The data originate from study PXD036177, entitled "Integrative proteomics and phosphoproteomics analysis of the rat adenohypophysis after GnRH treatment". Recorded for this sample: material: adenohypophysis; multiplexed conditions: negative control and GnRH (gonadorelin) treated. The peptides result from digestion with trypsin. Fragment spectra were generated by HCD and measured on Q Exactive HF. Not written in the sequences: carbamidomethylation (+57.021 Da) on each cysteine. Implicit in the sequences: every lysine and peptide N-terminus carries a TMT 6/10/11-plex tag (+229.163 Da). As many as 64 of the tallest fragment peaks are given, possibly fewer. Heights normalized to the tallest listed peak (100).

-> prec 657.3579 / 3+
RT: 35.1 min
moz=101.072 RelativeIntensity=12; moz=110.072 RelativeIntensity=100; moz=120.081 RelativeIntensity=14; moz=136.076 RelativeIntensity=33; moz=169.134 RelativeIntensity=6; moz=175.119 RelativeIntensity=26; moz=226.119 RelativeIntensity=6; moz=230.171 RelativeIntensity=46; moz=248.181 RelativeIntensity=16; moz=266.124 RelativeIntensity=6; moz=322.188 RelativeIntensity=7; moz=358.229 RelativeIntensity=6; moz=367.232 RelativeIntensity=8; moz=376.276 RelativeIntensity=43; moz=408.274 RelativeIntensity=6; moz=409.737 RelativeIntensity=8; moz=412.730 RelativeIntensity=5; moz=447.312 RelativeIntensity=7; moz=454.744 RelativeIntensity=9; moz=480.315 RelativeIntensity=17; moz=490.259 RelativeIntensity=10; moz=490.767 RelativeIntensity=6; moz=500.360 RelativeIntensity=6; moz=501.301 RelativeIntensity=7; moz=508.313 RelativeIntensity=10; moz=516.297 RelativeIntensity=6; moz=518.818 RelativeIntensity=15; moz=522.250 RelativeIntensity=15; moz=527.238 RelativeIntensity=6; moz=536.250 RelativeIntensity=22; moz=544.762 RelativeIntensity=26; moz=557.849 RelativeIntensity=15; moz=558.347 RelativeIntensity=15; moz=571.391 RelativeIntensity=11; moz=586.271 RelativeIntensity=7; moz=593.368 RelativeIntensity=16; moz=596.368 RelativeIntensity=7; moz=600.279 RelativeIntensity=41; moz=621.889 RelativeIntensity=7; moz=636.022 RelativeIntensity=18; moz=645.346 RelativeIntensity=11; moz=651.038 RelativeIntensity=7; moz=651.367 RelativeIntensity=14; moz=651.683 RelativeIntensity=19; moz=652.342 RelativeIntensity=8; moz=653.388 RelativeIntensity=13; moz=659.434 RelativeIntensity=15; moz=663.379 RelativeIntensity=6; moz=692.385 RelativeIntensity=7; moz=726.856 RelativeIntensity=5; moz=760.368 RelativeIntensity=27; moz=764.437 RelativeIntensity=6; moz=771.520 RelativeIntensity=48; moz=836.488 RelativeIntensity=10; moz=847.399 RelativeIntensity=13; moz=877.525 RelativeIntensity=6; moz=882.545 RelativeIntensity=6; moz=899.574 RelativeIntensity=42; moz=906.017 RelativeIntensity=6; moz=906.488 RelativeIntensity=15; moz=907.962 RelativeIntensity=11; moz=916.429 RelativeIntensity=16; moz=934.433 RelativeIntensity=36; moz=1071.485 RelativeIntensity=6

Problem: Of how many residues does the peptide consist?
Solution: 16 residues.

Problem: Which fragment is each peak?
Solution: 175.119 (y_1+ +R); 500.360 (y_4+ +LVL); 571.391 (y_5+ +A); 899.574 (y_8+ +QIS); 518.818 (y_9++ +H); 358.229 (b_1+ +Q); 516.297 (b_3+ +SA); 645.346 (b_4+ +E); 760.368 (b_5+ +D); 847.399 (b_6+ +S); 934.433 (b_7+ +S); 1071.485 (b_8+ +H); 536.250 (b_8++); 600.279 (b_9++ +Q); 882.545 (y_8-NH3+); 916.429 (b_7-H2O+); 527.238 (b_8-H2O++); 726.856 (b_12-H2O++); 651.683 (parent-NH3+++); 266.124 (internal HQ); 101.072 (imm Q); 110.072 (imm H); 230.171 (whole tag)

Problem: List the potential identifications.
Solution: {"QSAEDSSHQISALVLR": 0.99}

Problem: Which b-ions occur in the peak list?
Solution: b1, b3, b4, b5, b6, b7, b8 and b9.

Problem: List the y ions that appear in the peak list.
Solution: y1, y4, y5, y8 and y9.

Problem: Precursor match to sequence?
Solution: +4.4 ppm, based on a calculated m/z of 657.3550.

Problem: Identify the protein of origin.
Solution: Rab GTPase-binding effector protein 1 (Rabep1, O35550), residues 587 to 602.